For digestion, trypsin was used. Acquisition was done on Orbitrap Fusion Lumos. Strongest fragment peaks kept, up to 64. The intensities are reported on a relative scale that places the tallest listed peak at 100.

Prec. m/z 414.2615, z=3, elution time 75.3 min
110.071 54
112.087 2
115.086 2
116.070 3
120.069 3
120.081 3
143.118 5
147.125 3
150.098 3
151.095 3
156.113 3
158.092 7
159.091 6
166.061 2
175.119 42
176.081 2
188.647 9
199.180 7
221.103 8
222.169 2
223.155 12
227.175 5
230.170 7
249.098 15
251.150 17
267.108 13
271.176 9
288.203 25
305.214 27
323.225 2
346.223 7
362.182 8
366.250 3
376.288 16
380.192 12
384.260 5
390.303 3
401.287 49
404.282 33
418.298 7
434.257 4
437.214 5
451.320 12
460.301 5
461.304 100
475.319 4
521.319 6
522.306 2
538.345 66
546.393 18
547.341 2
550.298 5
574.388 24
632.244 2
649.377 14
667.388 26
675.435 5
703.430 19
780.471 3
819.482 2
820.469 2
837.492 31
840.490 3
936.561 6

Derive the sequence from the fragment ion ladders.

The neutral mass is 1239.763 Da for the 3+ precursor at m/z 414.2615.

y series | from C-terminus | start H2O + H+ (19.018):
y1 175.119: +156.101 = R
y2 288.203: +113.084 = L/I
y3 401.287: +113.084 = L/I
y4 538.345: +137.058 = H
y5 667.388: +129.043 = E
y6 780.471: +113.083 = L/I
y7 837.492: +57.021 = G
Remainder from the last y ion to MH+: 403.28 = V with the terminal +304.21

Beginning at a proton (1.007), read the b ions from the N-terminus:
b1 404.282: +403.275 = V with the terminal +304.21
b2 461.304: +57.022 = G
b3 574.388: +113.084 = L/I
b4 703.430: +129.042 = E
b5 840.490: +137.060 = H
MH+ less water exceeds the last b ion by 382.27, corresponding to a gap of unknown composition

The peptide matched here is [TMTpro]-VGIEHLLR; its mass is calculated as 1239.762 Da. These steps cannot tell L from I.

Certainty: high
Fragment ions: 110.071: Imm-H, 112.087: Imm-R-NH3, 158.092: y1-NH3+, 175.119: y1+, 199.180: int(LL-CO), 223.155: int(HL-CO), 227.175: int(LL), 249.098: int(EH-H2O), 251.150: int(HL), 267.108: int(EH), 271.176: y2-NH3+, 288.203: y2+, 305.214: tag ion, 362.182: int(IEH-H2O), 376.288: a1+, 380.192: int(IEH), 384.260: y3-NH3+, 401.287: y3+, 404.282: b1+, 437.214: int(GIEH), 461.304: b2+, 521.319: y4-NH3+, 538.345: y4+, 546.393: a3+, 574.388: b3+, 649.377: y5-H2O+, 667.388: y5+, 675.435: a4+, 703.430: b4+, 780.471: y6+, 819.482: y7-H2O+, 820.469: y7-NH3+, 837.492: y7+, 840.490: b5+